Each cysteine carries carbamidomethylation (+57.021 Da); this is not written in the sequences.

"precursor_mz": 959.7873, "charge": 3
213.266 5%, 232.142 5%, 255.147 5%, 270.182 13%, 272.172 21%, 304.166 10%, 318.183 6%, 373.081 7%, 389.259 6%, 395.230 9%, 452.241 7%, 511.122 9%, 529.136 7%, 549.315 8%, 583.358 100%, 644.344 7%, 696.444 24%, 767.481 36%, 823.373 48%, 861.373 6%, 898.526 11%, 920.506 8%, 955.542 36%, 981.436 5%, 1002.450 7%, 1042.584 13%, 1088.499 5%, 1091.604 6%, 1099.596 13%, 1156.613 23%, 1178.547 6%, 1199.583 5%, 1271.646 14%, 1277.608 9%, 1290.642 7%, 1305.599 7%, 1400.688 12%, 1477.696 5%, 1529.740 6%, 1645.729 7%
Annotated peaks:
583.358,y(5)
955.542,y(9)
767.481,y(7)
696.444,y(6)
1156.613,y(12)
272.172,y(2)
1271.646,y(13)
270.182,b(3)
1099.596,y(11)
1042.584,y(10)
1400.688,y(14)
898.526,y(8)
1277.608,b(11)
1529.740,y(15)
861.373,b(15)^2
318.183,int. GLF
1477.696,b(13)
981.436,b(19)-18^2
255.147,y(2)-17
ID: VGLFAEM[+15.9949]THFQAEEDGGSGMALPTLPR
Estimated probability: 0.99
Modified residues: oxidation on M7; Elemental formula: C125H193N33O41S2; Calculated monoisotopic mass: 2876.3473 Da; Precursor error: -2.5 ppm; Bond coverage: 14 of 26; Protein's organism: Homo sapiens; Precursor neutral mass: 2876.340 Da

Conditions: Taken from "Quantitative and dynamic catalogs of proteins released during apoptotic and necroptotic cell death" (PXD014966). The origin of the sample is Homo sapiens. Sample details: time: 3 h; method: label-free. Digestion: trypsin. The peptide ions were fragmented by HCD.